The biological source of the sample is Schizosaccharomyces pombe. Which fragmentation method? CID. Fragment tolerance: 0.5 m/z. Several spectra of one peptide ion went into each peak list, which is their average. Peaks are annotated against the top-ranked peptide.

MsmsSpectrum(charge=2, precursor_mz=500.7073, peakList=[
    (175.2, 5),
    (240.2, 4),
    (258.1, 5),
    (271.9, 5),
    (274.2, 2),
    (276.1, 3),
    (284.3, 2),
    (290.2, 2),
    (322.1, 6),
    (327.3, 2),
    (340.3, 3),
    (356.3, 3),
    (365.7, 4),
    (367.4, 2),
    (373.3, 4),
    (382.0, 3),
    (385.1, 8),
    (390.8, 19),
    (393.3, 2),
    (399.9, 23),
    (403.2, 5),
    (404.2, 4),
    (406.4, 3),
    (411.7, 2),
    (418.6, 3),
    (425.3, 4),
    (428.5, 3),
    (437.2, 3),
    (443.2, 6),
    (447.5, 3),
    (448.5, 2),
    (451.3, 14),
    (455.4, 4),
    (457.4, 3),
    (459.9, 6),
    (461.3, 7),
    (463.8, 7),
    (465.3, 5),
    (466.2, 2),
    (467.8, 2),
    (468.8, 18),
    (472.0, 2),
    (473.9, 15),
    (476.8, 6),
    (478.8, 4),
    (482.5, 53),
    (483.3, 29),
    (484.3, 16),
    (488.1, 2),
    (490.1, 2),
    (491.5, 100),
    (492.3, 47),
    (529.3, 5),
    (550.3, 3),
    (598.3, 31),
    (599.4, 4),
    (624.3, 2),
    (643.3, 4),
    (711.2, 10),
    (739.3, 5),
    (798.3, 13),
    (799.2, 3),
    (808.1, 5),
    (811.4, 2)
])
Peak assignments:
y2 322.1
y3 451.3
y4 598.3
y5 711.2
y6 798.3
y6^2+ 399.9
b3 290.2
b4 403.2
b5 550.3
y6-H2O^2+ 390.8
b4-H2O 385.1
parent-H2O^2+ 491.5
y4 13C 599.4
y6 13C 799.2
Proposed peptides:
1. DSSLM[+15.9949]EM[+15.9949]R - secure, 99%
PTMs: oxidation on M5 and oxidation on M7
Formula: C37H65N11O17S2
Monoisotopic mass: 999.4001 Da
Bonds covered: 5 of 7
Organism: Schizosaccharomyces pombe